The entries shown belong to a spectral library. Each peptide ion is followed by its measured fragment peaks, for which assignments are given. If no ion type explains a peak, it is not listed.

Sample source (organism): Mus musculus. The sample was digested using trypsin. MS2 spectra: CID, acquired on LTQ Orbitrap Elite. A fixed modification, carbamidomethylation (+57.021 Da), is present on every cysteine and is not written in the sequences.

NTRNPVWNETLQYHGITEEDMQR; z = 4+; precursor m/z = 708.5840
341.685  17 b6++
426.213  6 b7-NH3++
434.724  11 b7++
454.693  5 y7++
486.241  15 b4+
491.746  7 b8++
547.756  7 b9-NH3++
549.245  6 y4+
556.268  22 b9++
598.282  6 b10-NH3++
606.791  11 b10++
655.305  6 y16+++
678.290  7 y5+
682.363  48 b6+
689.807  9 y11++
717.326  32 y17+++
717.659  51 y17+++ 13C
753.835  10 y12++
754.336  11 y12++ 13C
810.377  22 y13++
860.901  33 y14++
868.443  8 b7+
908.377  13 y7+
925.423  14 y15++
925.923  18 y15++ 13C
962.478  8 b16++
962.977  11 b16++ 13C
973.935  7 y16-NH3++
982.446  29 y16++
1066.481  8 y17-H2O++
1066.976  25 y17-NH3++
1075.484  63 y17++
1075.984  100 y17++ 13C
Match confidence: high, 99%